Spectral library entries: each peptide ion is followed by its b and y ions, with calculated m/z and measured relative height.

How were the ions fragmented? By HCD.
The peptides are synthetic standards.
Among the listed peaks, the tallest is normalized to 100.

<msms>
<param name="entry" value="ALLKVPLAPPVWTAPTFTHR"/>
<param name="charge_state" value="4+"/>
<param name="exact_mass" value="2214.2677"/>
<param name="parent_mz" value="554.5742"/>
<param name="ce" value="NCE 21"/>
<mz>185.128 311.718 368.260 379.701 403.779 413.226 452.305 470.582 494.261 525.376 558.783 560.294 608.317 622.429 656.844 677.723 705.370 735.513 740.888 758.394 806.550 845.957</mz>
<intensity>3.0 3.0 1.0 7.0 8.0 1.0 4.0 100.0 3.0 3.0 5.0 2.0 1.0 5.0 27.0 3.0 31.0 8.0 3.0 5.0 36.0 1.0</intensity>
<annotation>"b2" "b6^2" "b7^2" "y6^2" "b8^2" "y3" "b9^2" "y12^3" "y13^3" "b5" "y9^2" "y4" "y10^2" "b6" "y11^2" "y18^3" "y12^2" "b7" "y13^2" "y6" "b8" "y15^2"</annotation>
</msms>

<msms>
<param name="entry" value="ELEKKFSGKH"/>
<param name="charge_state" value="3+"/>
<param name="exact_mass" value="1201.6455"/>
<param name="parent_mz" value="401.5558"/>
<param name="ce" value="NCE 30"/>
<mz>156.077 214.616 243.134 284.172 288.150 341.193 352.198 416.245 428.225 480.767 524.295 537.309 575.294 703.389</mz>
<intensity>100.0 2.0 4.0 3.0 8.0 8.0 6.0 16.0 29.0 11.0 15.0 6.0 13.0 7.0</intensity>
<annotation>"y1" "y4^2" "b2" "y2" "y5^2" "y3" "y6^2" "y7^2" "y4" "y8^2" "b9^2" "y9^2" "y5" "y6"</annotation>
</msms>

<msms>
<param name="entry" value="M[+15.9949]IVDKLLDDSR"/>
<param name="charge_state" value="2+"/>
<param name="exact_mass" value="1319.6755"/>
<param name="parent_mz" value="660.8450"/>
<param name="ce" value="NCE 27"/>
<mz>175.119 261.127 262.151 360.195 377.178 423.738 475.222 481.251 492.205 530.785 587.327 603.317 605.289 716.401 718.373 829.485 846.468 944.512 961.495 1059.539 1060.563 1173.647</mz>
<intensity>4.0 29.0 100.0 23.0 22.0 3.0 11.0 4.0 12.0 20.0 4.0 4.0 23.0 8.0 29.0 5.0 23.0 11.0 36.0 31.0 52.0 2.0</intensity>
<annotation>"y1" "b2" "y2" "b3" "y3" "y7^2" "b4" "y8^2" "y4" "y9^2" "y10^2" "b5" "y5" "b6" "y6" "b7" "y7" "b8" "y8" "b9" "y9" "y10"</annotation>
</msms>

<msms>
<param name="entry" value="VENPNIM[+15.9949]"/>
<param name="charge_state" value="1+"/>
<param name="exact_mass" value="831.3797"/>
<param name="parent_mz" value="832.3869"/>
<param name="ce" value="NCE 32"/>
<mz>166.053 229.118 279.137 343.161 393.180 440.214 490.233 554.257 604.276 667.341</mz>
<intensity>15.0 9.0 42.0 31.0 8.0 7.0 100.0 12.0 8.0 12.0</intensity>
<annotation>"y1" "b2" "y2" "b3" "y3" "b4" "y4" "b5" "y5" "b6"</annotation>
</msms>